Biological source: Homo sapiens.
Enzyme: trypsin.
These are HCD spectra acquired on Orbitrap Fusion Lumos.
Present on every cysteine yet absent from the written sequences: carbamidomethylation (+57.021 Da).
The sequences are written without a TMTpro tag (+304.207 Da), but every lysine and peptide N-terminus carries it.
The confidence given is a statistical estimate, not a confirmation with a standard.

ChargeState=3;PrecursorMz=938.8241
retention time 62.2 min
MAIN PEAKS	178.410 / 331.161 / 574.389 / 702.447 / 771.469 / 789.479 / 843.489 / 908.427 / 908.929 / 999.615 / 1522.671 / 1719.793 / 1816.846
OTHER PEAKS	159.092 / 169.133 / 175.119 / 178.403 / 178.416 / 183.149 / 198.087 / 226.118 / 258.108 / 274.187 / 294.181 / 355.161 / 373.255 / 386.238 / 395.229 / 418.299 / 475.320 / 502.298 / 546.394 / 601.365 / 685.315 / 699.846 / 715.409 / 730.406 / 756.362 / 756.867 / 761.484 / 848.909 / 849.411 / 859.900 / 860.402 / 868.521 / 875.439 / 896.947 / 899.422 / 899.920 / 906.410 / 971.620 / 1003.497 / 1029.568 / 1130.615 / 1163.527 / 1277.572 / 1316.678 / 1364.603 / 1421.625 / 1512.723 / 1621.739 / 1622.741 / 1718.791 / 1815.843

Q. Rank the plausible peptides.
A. LGVQSPLPPVTGSNCQCNVEVVR (0.99)

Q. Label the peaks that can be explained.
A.
- 175.119: y1
- 274.187: y2
- 373.255: y3
- 502.298: y4
- 601.365: y5
- 715.409: y6
- 875.439: y7
- 1003.497: y8
- 1163.527: y9
- 1277.572: y10
- 1364.603: y11
- 1421.625: y12
- 1522.671: y13
- 1621.739: y14
- 1718.791: y15
- 859.900: y15^2+
- 1815.843: y16
- 908.427: y16^2+
- 418.299: b1
- 475.320: b2
- 574.389: b3
- 702.447: b4
- 789.479: b5
- 999.615: b7
- 899.422: y16-H2O^2+
- 899.920: y16-NH3^2+
- 771.469: b5-H2O
- 868.521: b6-H2O
- 546.394: a3
- 761.484: a5
- 971.620: a7
- 294.181: int. PPV
- 395.229: int. SPLP
- 860.402: y15^2+ isotope
- 908.929: y16^2+ isotope
- 1622.741: y14 isotope
- 1719.793: y15 isotope
- 1816.846: y16 isotope

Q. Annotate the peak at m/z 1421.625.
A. The signal at m/z 1421.625 is annotated y12: the last 12 residues (GSNCQCNVEVVR), charge 1+.